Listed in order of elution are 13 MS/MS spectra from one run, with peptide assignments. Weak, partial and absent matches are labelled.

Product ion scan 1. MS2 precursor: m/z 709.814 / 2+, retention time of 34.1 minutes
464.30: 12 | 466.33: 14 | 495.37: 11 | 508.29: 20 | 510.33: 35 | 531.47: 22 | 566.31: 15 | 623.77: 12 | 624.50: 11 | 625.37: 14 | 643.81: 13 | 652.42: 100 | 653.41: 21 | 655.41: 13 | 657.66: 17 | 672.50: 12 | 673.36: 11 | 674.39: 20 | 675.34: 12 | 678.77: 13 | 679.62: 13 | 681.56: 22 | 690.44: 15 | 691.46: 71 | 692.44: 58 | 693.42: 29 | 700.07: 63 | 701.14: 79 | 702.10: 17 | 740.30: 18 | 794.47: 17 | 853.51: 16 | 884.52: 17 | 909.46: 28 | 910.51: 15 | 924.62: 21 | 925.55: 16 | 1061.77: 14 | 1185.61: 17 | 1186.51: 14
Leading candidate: N(deam)GGQHAIDDFESK, 0.95
Explained peaks: b5 at 495.37, y4 at 510.33, y9++ at 531.47, b6 at 566.31, y5 at 625.37, y12++ at 652.42, prec-H2O++ at 701.14, y6 at 740.30, b8 at 794.47, y7 at 853.51, b9 at 909.46, b9 M+1 at 910.51, y8 at 924.62, y8 M+1 at 925.55, b11 at 1185.61, b11 M+1 at 1186.51

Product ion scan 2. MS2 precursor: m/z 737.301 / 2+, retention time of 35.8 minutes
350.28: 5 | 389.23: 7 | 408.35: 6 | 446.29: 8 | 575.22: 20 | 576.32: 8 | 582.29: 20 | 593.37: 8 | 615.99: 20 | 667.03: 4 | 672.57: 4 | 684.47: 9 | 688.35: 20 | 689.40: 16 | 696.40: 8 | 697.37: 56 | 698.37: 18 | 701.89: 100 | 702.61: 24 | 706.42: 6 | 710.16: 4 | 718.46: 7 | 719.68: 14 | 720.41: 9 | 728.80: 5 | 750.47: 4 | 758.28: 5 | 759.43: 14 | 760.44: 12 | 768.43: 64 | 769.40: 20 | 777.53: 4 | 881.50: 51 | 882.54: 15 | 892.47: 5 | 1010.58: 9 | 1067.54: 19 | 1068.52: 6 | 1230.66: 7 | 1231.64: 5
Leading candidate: ENYGELADC(pam)C(cam)TK, 0.90
Explained peaks: b3-H2O at 389.23, y3 at 408.35, b4-H2O at 446.29, b5-H2O at 575.22, y4 at 582.29, b5 at 593.37, y10++ at 615.99, b6-H2O at 688.35, y5 at 697.37, y5 M+1 at 698.37, b6 at 706.42, y6-H2O at 750.47, b7-H2O at 759.43, y6 at 768.43, y6 M+1 at 769.40, b7 at 777.53, y7 at 881.50, y7 M+1 at 882.54, b8 at 892.47, y8 at 1010.58, y9 at 1067.54, y9 M+1 at 1068.52, y10 at 1230.66, y10 M+1 at 1231.64

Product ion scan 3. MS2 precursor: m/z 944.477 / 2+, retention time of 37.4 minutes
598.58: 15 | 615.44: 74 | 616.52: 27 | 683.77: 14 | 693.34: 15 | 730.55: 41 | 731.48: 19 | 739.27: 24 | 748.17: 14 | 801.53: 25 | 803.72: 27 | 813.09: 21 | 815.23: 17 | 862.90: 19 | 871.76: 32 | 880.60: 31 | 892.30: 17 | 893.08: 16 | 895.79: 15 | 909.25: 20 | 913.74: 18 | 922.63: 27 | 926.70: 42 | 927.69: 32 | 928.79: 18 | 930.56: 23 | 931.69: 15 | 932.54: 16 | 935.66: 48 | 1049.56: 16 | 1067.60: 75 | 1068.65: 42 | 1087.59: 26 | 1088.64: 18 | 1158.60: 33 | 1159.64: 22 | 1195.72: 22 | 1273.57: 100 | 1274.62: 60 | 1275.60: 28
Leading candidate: TYEEGLKHEAN(deam)NLQLK, 0.95
Explained peaks: y10++ at 598.58, y5 at 615.44, y5 M+1 at 616.52, b6 at 693.34, y6 at 730.55, y6 M+1 at 731.48, y13++ at 748.17, y7 at 801.53, b15++ at 871.76, y8 at 930.56, y8 M+1 at 931.69, prec-H2O++ at 935.66, y9-H2O at 1049.56, y9 at 1067.60, y9 M+1 at 1068.65, b9 at 1087.59, b9 M+1 at 1088.64, b10 at 1158.60, b10 M+1 at 1159.64, y10 at 1195.72, b11 at 1273.57, b11 M+1 at 1274.62

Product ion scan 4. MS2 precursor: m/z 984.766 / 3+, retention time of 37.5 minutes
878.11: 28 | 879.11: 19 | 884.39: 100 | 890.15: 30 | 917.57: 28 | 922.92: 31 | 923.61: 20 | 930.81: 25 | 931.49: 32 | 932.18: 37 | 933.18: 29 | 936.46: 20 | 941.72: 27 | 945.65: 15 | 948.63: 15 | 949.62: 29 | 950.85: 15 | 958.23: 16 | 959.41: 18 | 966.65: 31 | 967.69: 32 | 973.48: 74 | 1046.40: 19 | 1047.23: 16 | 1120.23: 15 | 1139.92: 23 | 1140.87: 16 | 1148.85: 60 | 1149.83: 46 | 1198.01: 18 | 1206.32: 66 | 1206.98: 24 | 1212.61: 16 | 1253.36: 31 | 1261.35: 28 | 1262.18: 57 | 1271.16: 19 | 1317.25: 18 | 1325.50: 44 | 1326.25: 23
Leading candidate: DAVQQDGFNSLNTAHTTENHGTGN(deam)HSAQ, 0.15; else DAVQQDGFNSLNTAHTTEN(deam)HGTGNHSAQ, 0.15; else DAVQQDGFN(deam)SLNTAHTTENHGTGNHSAQ, 0.10; else DAVQQDGFNSLNTAHTTENHGTGNHSAQ(deam), 0.05
Explained peaks, assuming the first: y26+++ at 922.92, y20++ at 1046.40, y21++ at 1120.23, y22++ at 1148.85, y23++ at 1206.32, y12 at 1253.36

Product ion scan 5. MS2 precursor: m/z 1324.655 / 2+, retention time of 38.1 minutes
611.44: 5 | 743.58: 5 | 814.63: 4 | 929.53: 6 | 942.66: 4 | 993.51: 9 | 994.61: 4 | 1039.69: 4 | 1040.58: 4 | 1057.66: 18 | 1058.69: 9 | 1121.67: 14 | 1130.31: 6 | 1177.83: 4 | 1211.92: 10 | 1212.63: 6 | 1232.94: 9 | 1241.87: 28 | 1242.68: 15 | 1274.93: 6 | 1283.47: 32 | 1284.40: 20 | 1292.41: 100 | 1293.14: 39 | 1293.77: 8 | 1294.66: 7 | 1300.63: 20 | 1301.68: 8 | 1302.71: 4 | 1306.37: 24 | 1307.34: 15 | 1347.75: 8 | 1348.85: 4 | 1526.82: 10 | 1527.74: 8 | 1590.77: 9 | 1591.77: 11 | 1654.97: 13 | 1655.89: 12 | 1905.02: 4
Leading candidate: KPYQLIAQDNEPEKPVADSETKM(ox) via the M+1 peak, 0.98
Explained peaks: y5 at 611.44, b6 at 743.58, b7 at 814.63, b8 at 942.66, y9 at 993.51, y9 M+1 at 994.61, b9-H2O at 1039.69, b9-NH3 at 1040.58, b9 at 1057.66, b9 M+1 at 1058.69, y10 at 1121.67, y20++ at 1130.31, b21++ at 1177.83, y21++ at 1211.92, b22++ at 1241.87, b11 at 1300.63, b11 M+1 at 1301.68, y12 at 1347.75, y12 M+1 at 1348.85, b13 at 1526.82, b13 M+1 at 1527.74, y14 at 1590.77, y14 M+1 at 1591.77, b14 at 1654.97, b14 M+1 at 1655.89

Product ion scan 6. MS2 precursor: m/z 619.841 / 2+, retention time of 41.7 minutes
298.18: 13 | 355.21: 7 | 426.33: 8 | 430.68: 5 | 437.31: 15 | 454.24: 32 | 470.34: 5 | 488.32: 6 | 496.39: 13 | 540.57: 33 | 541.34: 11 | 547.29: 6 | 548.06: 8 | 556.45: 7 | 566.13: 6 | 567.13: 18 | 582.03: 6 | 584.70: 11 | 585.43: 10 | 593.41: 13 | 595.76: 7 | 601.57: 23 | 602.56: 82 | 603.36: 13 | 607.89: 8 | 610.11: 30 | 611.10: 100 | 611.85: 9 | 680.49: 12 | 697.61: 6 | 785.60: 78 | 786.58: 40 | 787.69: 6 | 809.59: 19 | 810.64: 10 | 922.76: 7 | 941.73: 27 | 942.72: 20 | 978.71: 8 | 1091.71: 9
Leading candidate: GSGNLEAIHVIK via the M+1 peak, 0.35; else GSGN(deam)LEAIHVIK, 0.30
Explained peaks, assuming the first: b4-H2O at 298.18, y4 at 496.39, y10++ at 547.29, y11-H2O++ at 582.03, prec-H2O++ at 610.11, y6 at 680.49, y7 at 809.59, y7 M+1 at 810.64, y8 at 922.76, b10 at 978.71, b11 at 1091.71

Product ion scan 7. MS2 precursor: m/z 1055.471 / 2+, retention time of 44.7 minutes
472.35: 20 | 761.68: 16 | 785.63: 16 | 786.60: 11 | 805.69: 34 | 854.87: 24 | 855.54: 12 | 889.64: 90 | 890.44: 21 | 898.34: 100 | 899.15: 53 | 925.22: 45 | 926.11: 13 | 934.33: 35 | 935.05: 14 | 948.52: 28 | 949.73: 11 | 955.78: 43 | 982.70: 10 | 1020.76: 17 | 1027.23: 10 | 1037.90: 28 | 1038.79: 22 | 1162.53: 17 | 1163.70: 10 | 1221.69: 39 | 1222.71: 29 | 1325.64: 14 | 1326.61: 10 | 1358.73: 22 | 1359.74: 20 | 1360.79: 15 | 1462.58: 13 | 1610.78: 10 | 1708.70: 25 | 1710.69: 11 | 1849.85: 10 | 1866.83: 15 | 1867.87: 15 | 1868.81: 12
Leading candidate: AEDSGEYHC(pam)VYHFVSAPK, 0.75
Explained peaks: y12++ at 761.68, y7 at 785.63, b13++ at 805.69, b14++ or y14++ at 854.87, y15++ or b15++ at 898.34, b16++ at 934.33, y8 at 948.52, y16++ at 955.78, b17++ at 982.70, b10 at 1162.53, b10 M+1 at 1163.70, y10 at 1221.69, y10 M+1 at 1222.71, b11 at 1325.64, b11 M+1 at 1326.61, y11 at 1358.73, y11 M+1 at 1359.74, b12 at 1462.58, b14 at 1708.70, b16 at 1866.83, b16 M+1 at 1867.87

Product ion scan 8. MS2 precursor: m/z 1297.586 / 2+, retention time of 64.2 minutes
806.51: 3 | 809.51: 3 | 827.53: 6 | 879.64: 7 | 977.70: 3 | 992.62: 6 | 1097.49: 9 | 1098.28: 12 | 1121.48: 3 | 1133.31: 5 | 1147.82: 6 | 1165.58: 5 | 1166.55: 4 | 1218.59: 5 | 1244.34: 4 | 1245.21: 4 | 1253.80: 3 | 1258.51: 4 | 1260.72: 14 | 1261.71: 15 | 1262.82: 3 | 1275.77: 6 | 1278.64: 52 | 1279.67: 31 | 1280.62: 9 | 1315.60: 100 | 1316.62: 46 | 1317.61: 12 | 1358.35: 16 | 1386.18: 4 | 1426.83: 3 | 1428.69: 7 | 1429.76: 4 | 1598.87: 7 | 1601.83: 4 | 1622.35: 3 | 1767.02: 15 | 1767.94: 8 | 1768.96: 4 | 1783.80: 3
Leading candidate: EAQAPTGGDPAGLLPPEWEEDEER via the M+1 peak, 0.90
Explained peaks: y6 at 806.51, b9-H2O at 809.51, b9 at 827.53, b11-H2O at 977.70, y7 at 992.62, y20++ at 1097.49, y8 at 1121.48, y21++ at 1133.31, b13-H2O at 1147.82, b13 at 1165.58, b13 M+1 at 1166.55, y9 at 1218.59, b14-H2O at 1260.72, b14-NH3 at 1261.71, b14-NH3 M+1 at 1262.82, b14 at 1278.64, b14 M+1 at 1279.67, y10 at 1315.60, y10 M+1 at 1316.62, y11 at 1428.69, y11 M+1 at 1429.76, y13 at 1598.87, b17 at 1601.83, y15 at 1767.02, y15 M+1 at 1767.94

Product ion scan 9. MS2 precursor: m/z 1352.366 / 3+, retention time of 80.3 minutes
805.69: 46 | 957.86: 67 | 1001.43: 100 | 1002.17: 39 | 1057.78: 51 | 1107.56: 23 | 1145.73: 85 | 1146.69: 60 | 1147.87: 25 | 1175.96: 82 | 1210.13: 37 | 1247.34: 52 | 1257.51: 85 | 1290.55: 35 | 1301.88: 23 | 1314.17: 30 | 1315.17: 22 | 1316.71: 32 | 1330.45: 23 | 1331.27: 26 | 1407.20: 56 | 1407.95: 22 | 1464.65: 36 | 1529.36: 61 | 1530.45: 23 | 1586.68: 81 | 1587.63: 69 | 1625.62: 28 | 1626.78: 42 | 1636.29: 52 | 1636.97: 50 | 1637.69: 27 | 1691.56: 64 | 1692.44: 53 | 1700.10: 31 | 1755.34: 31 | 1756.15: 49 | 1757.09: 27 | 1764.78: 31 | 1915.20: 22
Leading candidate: SVELVQQVDEDDAIYHVISPALSGN(deam)TKPQDFVILASR, 0.55; else SVELVQQVDEDDAIYHVISPALSGNTKPQ(deam)DFVILASR, 0.25
Explained peaks, assuming the first: y7 at 805.69, y18++ at 957.86, y19++ at 1001.43, y21++ at 1107.56, y10 at 1145.73, y10 M+1 at 1146.69, y22++ at 1175.96, y34+++ at 1247.34, y23++ at 1257.51, y35+++ at 1290.55, y24++ at 1314.17, y26++ at 1407.20, y27++ at 1464.65, y28++ at 1529.36, y29++ at 1586.68, b30++ at 1625.62, y30++ at 1636.29, y32++ at 1764.78, y18 at 1915.20

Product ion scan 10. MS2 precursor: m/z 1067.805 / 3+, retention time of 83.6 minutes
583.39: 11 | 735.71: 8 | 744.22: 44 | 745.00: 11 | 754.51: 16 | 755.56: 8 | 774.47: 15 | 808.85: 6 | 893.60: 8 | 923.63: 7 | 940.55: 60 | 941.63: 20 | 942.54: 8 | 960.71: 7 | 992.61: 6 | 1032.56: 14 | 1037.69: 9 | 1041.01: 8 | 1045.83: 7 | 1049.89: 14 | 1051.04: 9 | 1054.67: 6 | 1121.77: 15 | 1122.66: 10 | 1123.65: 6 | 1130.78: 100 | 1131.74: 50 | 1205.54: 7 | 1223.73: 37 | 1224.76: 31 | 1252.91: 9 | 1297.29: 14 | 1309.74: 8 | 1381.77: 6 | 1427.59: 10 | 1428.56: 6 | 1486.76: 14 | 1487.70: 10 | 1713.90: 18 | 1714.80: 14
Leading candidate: FQAPYFWPSNC(cam)WEPEN(deam)TDYAIYLC(cam)K via the M+1 peak, 0.45; else FQAPYFWPSN(deam)C(cam)WEPENTDYAIYLC(cam)K via the M+1 peak, 0.25; else FQAPYFWPSNC(cam)WEPENTDYAIYLC(cam)K via the M+2 peak, 0.20
Explained peaks, assuming the first: y4 at 583.39, y12++ at 744.22, b6 at 754.51, b6 M+1 at 755.56, y13++ at 808.85, b7-NH3 at 923.63, b7 at 940.55, b7 M+1 at 941.63, b8 at 1037.69, y8 at 1045.83, y18++ at 1130.78, y19++ at 1223.73, b20++ at 1252.91, b21++ at 1309.74, b11-NH3 at 1381.77, y22++ at 1427.59, b13 at 1713.90, b13 M+1 at 1714.80

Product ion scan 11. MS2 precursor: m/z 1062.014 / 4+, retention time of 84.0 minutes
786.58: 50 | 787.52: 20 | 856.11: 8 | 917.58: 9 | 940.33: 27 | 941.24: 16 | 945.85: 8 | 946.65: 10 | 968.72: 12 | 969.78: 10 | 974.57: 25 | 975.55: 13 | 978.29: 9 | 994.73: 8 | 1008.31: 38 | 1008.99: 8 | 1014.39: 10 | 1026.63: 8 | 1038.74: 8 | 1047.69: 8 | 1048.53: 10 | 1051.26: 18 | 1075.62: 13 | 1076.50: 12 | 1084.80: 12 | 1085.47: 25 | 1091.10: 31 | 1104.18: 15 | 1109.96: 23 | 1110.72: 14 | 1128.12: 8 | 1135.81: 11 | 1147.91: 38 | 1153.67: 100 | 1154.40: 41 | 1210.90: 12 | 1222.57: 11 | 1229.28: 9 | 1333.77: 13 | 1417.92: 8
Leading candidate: EKERPEISLPSDFEHTIHVGFDAVTGEFTGMPEQWAR via the M+2 peak, 0.60
Explained peaks: y6 at 786.58, y6 M+1 at 787.52, y7 at 917.58, y8 at 974.57, y8 M+1 at 975.55, b27+++ at 1008.31, y9 at 1075.62, b31+++ at 1153.67, y10 at 1222.57, y11-H2O or b35+++ at 1333.77

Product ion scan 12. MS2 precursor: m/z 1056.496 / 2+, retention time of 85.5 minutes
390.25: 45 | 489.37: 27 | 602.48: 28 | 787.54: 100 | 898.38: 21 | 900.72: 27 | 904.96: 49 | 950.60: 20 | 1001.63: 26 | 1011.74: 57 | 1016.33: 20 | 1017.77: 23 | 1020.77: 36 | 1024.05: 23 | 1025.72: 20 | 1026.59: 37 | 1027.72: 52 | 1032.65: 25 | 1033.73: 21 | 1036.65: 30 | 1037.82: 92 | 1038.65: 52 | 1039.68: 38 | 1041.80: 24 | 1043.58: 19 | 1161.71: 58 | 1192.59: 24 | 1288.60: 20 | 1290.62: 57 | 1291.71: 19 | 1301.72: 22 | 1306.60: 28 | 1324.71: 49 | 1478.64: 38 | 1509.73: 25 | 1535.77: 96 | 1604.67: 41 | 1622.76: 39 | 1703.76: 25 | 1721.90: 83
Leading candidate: EADFLGGMEC(cam)TLGQIVSQR via the M+1 peak, 0.99
Explained peaks: y3 at 390.25, y4 at 489.37, y5 at 602.48, y7 at 787.54, y16++ at 898.38, y8 at 900.72, b9 at 950.60, y9 at 1001.63, y10 at 1161.71, y11 at 1290.62, y11 M+1 at 1291.71, b12-H2O at 1306.60, b12 at 1324.71, y13 at 1478.64, b14 at 1509.73, y14 at 1535.77, b15 at 1622.76, b16-H2O at 1703.76, b16 at 1721.90

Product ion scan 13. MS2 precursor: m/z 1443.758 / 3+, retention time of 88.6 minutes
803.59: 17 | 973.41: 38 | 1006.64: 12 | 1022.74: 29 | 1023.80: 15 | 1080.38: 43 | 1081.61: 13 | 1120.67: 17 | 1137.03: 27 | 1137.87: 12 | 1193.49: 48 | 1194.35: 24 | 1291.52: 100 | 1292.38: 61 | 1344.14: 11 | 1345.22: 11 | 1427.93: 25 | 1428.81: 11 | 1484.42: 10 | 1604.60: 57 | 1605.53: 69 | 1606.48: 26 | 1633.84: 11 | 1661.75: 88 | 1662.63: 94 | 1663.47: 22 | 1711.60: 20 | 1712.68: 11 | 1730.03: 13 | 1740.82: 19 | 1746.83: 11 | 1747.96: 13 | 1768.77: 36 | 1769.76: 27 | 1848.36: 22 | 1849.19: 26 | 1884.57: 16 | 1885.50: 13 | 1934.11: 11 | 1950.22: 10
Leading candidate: LALYTAC(cam)GGVNPQQC(cam)LPVLLDVGTNN(deam)EELLRDPLYIGLK via the M+1 peak, 0.45; else LALYTAC(cam)GGVNPQQC(cam)LPVLLDVGTN(deam)NEELLRDPLYIGLK via the M+1 peak, 0.40
Explained peaks, assuming the first: y7 at 803.59, y17++ at 973.41, b10 at 1006.64, y19++ at 1080.38, b11 at 1120.67, y20++ at 1137.03, y21++ at 1193.49, y23++ at 1291.52, y28++ at 1604.60, b15 at 1633.84, y29++ at 1661.75, y30++ at 1711.60, b16 at 1746.83, b16 M+1 at 1747.96, y32++ at 1768.77, y33++ at 1848.36, b35++ at 1950.22

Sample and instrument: The sample comes from Mus musculus. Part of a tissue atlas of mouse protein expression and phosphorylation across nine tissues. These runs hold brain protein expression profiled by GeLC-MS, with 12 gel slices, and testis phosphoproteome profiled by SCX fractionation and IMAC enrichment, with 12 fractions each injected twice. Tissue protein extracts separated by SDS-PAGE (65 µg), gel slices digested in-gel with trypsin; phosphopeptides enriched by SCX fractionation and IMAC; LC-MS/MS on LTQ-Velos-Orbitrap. Sample details: run type: fraction series; material: brain; extract: whole proteome, in-gel tryptic digest; fraction: 7. Digestion was done with trypsin. The peptide ions were fragmented by CID. Fragment masses are of low resolution, good to about 0.5 m/z.